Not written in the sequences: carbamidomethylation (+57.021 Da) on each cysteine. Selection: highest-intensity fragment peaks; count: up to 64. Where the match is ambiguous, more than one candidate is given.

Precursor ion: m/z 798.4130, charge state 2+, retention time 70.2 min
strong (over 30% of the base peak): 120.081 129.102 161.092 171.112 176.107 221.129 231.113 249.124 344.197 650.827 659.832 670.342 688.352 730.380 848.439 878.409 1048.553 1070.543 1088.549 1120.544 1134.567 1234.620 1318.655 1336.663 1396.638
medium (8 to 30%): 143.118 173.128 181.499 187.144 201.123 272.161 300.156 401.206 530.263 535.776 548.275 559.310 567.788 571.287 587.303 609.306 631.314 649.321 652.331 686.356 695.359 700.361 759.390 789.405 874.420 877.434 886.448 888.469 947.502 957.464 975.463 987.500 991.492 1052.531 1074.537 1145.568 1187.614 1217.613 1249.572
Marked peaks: immonium F (120.081); LG-CO internal (143.118); y2 (161.092); LG internal (171.112); TV-CO internal (173.128); TV internal (201.123); a2 (221.129); b2-H2O (231.113); b2 (249.124); TLG internal (272.161); LGE internal (300.156); b3-H2O (344.197); TLGE internal (401.206); b5-H2O (530.263); b5 (548.275); b10 2+ (567.788); b11-H2O 2+ (609.306); b6-H2O (631.314); b6 (649.321); b12-H2O 2+ (659.832); b7-H2O (730.380); precursor-H2O 2+ (789.405); y8 (848.439); b8 (877.434); y9 (947.502); y10 (1048.553); b10 (1134.567); b11-H2O (1217.613); y12 (1234.620); b12-H2O (1318.655); b12 (1336.663)
Ranking:
* FTLGETVEKETTVAA [99%]
Formula: C70H114N16O26
Precursor mass error: +1.5 ppm
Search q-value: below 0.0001
From protein: Elongation factor Ts, mitochondrial (EFTS, A0A9D4YQ80)
Location: 1030-1044
Taxon: Pisum sativum
Order not fixed by the main ion series: F1-T2, G4-E5, K9-E10

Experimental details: Taxon: Lathyrus oleraceus. The sample: material: chloroplast membrane fraction; extract: sucrose gradient membrane fraction, in-gel tryptic digest. Protein digestion was performed with trypsin. Analysis was carried out on Orbitrap Eclipse.